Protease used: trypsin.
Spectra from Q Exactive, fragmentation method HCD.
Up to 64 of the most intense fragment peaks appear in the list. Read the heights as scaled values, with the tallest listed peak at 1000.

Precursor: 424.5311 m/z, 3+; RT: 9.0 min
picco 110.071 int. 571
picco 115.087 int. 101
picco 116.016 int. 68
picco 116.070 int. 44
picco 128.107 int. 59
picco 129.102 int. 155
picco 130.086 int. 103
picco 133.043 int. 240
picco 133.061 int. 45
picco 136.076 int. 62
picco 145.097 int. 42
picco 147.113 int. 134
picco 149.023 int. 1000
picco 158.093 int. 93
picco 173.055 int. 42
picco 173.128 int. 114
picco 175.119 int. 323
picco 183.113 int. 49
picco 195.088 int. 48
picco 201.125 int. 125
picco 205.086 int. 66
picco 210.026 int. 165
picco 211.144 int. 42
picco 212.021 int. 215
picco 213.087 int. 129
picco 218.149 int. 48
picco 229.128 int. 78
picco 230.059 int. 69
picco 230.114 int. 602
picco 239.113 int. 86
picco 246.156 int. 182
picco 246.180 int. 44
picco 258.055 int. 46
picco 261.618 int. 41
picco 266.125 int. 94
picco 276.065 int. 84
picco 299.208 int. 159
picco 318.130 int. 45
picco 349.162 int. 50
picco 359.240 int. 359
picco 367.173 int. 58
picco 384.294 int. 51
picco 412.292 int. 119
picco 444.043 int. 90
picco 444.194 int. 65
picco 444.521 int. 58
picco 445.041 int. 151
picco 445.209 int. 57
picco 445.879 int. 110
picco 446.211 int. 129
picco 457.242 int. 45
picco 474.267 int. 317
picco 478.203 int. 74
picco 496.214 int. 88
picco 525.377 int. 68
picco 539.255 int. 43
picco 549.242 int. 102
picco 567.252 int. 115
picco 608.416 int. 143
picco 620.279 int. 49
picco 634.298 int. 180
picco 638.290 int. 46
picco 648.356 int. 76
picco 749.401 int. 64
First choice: AGHTEAAC(cam)DLAR
Confidence: 99%
Also possible: -
Elemental formula: C50H82N18O19S; Share of listed intensity explained: 37%; Precursor neutral mass: 1270.571 Da; Residues the ladder does not order: A1-H3
Identified fragments: H immonium (110.071), C(cam) immonium (133.043), y1-NH3 (158.093), y1 (175.119), y2-NH3 (229.128), y2 (246.156), b3 (266.125), b4-H2O (349.162), y3 (359.240), b4 (367.173), y4-NH3 (457.242), y4 (474.267), b5-H2O (478.203), b5 (496.214), a6 (539.255), b11++ (549.242), b6 (567.252), b7-H2O (620.279), y5 (634.298), b7 (638.290)